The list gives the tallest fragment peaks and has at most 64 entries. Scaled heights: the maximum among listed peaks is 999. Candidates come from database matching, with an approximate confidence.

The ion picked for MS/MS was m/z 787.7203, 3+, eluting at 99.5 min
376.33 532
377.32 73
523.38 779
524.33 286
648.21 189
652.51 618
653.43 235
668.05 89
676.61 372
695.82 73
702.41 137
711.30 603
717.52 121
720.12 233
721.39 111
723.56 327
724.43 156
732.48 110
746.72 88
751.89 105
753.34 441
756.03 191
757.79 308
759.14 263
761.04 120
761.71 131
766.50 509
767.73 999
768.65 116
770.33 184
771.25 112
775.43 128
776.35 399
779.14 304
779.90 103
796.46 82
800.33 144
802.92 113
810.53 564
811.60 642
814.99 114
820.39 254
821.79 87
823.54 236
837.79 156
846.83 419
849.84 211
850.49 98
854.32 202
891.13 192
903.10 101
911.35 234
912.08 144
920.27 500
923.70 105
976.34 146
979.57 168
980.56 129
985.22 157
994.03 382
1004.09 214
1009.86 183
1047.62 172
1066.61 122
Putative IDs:
  (+229.16)-VM(+15.99)NMEESNNGSLSAEFK(+229.16) (confidence 55%)
  (+229.16)-VMNM(+15.99)EESNNGSLSAEFK(+229.16) (confidence 45%)
Protein's organism: Homo sapiens
Neutral mass: 2360.139 Da
Assigned peaks for the leading candidate:
376.33,y1
377.32,y1 isotope
523.38,y2
524.33,y2 isotope
652.51,y3
653.43,y3 isotope
676.61,b10 2+
720.12,b11 2+
721.39,b4
723.56,y4
724.43,y4 isotope
776.35,b12 2+
810.53,y5
850.49,b5
920.27,b15 2+
923.70,y6
979.57,b6
980.56,b6 isotope
1066.61,b7

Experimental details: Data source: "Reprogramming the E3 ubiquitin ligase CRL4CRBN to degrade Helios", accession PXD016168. The sample was taken from Homo sapiens. The proteins were cleaved with trypsin. Acquisition: CID on Orbitrap Fusion Lumos. Expect fragment mass errors of up to 0.5 m/z.